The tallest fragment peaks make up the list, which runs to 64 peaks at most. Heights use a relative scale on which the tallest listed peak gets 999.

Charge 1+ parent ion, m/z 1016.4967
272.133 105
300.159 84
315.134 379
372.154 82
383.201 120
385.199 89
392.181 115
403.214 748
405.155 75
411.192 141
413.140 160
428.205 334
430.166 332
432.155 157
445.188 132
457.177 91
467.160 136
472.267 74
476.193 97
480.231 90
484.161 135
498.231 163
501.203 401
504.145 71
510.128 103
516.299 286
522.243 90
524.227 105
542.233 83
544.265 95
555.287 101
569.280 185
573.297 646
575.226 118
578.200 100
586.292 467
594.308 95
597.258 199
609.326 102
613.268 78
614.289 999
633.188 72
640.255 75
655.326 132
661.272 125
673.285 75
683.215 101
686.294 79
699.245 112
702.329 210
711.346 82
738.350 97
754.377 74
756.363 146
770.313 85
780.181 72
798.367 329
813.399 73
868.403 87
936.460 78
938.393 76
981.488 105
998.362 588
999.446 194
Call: WQDALPSSL, confident
Modified residues: none; Formula: C46H69N11O15; Precursor error: -7.9 ppm; Matched intensity: 44%; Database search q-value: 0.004; Observed mass: 1015.489 Da; Residues whose order the peaks leave open: W1-Q2, S8-L9
Marked peaks:
403.214 y4
516.299 y5
315.134 b2
430.166 b3
501.203 b4
614.289 b5
711.346 b6
798.367 b7
385.199 y4-H2O
813.399 y8-NH3
597.258 b5-NH3
586.292 a5
999.446 precursor-NH3
428.205 QDAL internal

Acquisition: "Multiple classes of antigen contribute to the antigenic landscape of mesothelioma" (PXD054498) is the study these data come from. The specimen is from Homo sapiens. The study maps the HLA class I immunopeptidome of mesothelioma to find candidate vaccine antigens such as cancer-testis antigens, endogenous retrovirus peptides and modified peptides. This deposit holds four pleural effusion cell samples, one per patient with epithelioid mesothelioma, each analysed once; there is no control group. The sample: material: pleural effusion cells; clinical group: epithelioid malignant pleural mesothelioma; extract: HLA class I peptides (W6/32 immunoprecipitation). The spectra come from peptides that were not subjected to protease digestion. Acquisition was done on Bruker Daltonics timsTOF series.